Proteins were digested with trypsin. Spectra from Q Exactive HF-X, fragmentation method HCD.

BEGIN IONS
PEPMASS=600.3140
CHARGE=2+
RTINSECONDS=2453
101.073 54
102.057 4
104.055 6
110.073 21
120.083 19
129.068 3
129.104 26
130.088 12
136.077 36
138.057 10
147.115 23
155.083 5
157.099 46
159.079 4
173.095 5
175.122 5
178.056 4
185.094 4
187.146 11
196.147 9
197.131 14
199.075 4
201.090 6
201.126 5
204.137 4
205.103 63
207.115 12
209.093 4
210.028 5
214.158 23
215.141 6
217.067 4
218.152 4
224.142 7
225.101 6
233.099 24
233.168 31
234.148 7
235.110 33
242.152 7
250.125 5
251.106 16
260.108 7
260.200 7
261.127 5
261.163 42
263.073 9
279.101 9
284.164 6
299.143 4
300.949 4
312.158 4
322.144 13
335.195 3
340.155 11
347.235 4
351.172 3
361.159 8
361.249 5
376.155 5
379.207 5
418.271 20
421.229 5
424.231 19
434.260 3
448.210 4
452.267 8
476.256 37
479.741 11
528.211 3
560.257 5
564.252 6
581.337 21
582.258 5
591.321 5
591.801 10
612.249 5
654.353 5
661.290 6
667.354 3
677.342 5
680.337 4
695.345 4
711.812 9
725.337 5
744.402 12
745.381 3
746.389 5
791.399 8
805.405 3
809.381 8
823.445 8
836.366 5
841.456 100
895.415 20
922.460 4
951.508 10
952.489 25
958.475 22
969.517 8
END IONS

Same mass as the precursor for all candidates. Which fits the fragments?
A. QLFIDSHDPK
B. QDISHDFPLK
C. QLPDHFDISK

Choose C, QLPDHFDISK. b and y ions matched to peaks: 4 for A, 2 for B and 7 for C.

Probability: 99%
Ion assignments: a1 at 101.073, y1-H2O at 129.104, y1 at 147.115, a2 at 214.158, y8 at 958.475, immonium H at 110.073, immonium F at 120.083, y1-NH3 at 130.088, y8^2 at 479.741, p-NH3^2 at 591.801, b2 at 242.152, b2-H2O at 224.142, y2 at 234.148, y6 at 746.389, b7-NH3 at 836.366, y5-H2O at 591.321, y3 at 347.235